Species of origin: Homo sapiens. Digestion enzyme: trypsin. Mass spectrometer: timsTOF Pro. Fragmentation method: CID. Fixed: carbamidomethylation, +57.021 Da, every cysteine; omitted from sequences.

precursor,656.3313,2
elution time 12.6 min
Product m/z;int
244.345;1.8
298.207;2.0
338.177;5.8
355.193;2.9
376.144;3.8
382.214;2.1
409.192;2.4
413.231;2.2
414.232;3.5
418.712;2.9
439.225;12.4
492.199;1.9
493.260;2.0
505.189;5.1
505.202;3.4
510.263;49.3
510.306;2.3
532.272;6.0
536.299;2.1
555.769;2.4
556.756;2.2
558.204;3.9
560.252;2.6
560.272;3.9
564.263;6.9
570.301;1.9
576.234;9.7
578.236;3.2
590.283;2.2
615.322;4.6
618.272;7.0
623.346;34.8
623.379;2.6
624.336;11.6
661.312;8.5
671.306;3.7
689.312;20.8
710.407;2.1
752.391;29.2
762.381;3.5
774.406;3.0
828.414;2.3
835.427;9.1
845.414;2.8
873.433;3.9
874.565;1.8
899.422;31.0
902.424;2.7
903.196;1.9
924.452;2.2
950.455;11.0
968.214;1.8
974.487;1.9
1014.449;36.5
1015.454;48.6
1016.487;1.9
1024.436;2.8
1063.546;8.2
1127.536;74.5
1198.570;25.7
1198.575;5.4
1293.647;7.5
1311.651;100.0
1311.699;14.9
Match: LALDM[Oxidation]EIATYR - 99%
PTMs: oxidation on M5; Mass error: -4.6 ppm; Intensity explained: 67%; Bond coverage: 9 of 10; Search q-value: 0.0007; Precursor neutral mass: 1310.648 Da
Peak assignments:
338.177	y2
439.225	y3
510.263	y4
623.346	y5
752.391	y6
899.422	y7
1014.449	y8
1127.536	y9
564.263	y9^2+
1198.575	y10
298.207	b3
413.231	b4
560.272	b5
689.312	b6
873.433	b8
974.487	b9
835.427	y7-CH4SO
950.455	y8-CH4SO
532.272	y9-CH4SO^2+
555.769	y9-NH3^2+
671.306	b6-H2O
1311.651	precursor
505.189	int LDM[Oxidation]E